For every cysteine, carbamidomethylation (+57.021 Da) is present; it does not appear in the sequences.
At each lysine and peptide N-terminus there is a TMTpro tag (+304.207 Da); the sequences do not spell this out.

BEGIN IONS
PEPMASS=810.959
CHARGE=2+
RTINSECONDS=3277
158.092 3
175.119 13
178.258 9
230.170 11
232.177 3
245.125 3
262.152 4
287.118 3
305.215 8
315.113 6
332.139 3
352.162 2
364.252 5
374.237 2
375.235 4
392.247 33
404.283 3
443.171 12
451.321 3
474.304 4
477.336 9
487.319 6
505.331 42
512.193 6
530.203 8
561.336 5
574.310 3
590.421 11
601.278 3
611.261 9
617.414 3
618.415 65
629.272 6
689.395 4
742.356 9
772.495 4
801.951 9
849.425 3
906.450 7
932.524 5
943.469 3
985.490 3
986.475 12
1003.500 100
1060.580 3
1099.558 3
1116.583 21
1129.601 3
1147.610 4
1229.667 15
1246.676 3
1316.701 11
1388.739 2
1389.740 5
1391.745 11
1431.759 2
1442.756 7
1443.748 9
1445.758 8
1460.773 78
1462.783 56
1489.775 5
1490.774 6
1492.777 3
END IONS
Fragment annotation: 158.092 y1-NH3, 175.119 y1, 245.125 y2-NH3, 262.152 y2, 305.215 whole tag, 315.113 internal PGC, 364.252 a1, 375.235 y3, 392.247 b1, 443.171 internal PGCQ, 474.304 y4, 477.336 a2, 487.319 b2-H2O, 505.331 b2, 530.203 internal PGCQS, 561.336 y5, 590.421 a3, 618.415 b3, 629.272 internal PGCQSV, 689.395 y6, 772.495 b5, 801.951 precursor-H2O++, 849.425 y7, 906.450 y8, 932.524 b6, 985.490 y9-H2O, 986.475 y9-NH3, 1003.500 y9, 1060.580 b7, 1099.558 y10-NH3, 1116.583 y10, 1129.601 b8-H2O, 1147.610 b8, 1229.667 y11, 1246.676 b9
Best match: SLLPGCQSVISR
Reliability: 99%
Modifications: only the fixed ones; Chemical formula: C63[13C]7H122N18[15N]2O21S; Calculated monoisotopic mass: 1619.8990 Da; Explained intensity: 61%; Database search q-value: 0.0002; Protein: Persulfide dioxygenase ETHE1, mitochondrial (Ethe1, Q9DCM0); Taxon: Mus musculus; Precursor neutral mass: 1619.903 Da; Residues the ladder does not order: none

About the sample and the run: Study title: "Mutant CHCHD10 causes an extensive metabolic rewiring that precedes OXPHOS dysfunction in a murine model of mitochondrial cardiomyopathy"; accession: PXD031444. organism=Mus musculus. Experimental condition: material: heart. Proteins were digested with trypsin. Mass spectrometer Orbitrap Fusion Lumos, fragmentation HCD.